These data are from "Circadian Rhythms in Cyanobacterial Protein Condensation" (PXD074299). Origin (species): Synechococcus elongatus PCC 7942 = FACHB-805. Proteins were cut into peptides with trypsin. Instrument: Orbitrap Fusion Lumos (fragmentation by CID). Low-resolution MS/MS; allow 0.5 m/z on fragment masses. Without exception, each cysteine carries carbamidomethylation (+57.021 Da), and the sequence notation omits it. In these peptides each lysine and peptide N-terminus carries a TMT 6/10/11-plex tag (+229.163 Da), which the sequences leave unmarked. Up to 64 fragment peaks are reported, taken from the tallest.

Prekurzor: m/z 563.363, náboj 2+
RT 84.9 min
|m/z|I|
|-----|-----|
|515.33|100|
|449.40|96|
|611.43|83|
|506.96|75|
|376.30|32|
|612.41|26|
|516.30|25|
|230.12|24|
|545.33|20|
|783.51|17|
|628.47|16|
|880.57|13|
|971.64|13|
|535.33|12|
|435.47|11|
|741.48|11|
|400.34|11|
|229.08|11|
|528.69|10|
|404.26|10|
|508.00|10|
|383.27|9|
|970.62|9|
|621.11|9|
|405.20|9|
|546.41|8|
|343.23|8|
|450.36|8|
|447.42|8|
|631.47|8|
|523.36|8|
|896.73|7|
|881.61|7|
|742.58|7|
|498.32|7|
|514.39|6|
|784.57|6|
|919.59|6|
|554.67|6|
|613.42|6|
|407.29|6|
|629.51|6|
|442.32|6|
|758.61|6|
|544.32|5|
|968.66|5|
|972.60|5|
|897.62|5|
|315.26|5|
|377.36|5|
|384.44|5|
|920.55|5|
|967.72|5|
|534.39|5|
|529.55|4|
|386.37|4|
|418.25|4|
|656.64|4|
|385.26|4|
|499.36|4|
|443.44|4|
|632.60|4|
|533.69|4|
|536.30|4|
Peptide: LGDILRPL
Conf.: very high, 99%
Modifications: only the fixed ones
Theoretical neutral mass: 1124.7120 Da
Intensity explained: 52%
Bond coverage: 6 of 7
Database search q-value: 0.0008
Neutral mass: 1124.711 Da
Order not fixed by the main ion series: P7-L8
Identified fragments:
b3	515.33
b6^2	449.40
y5	611.43
y5 isotope	612.41
b3 isotope	516.30
y7	783.51
b4	628.47
b6-17	880.57
b5	741.48
b2	400.34
y2	229.08
y7-18^2 or b2-17	383.27
b1	343.23
b6-17 isotope	881.61
y7 isotope	784.57
b4 isotope	629.51
b6	897.62
a1	315.26
y3	385.26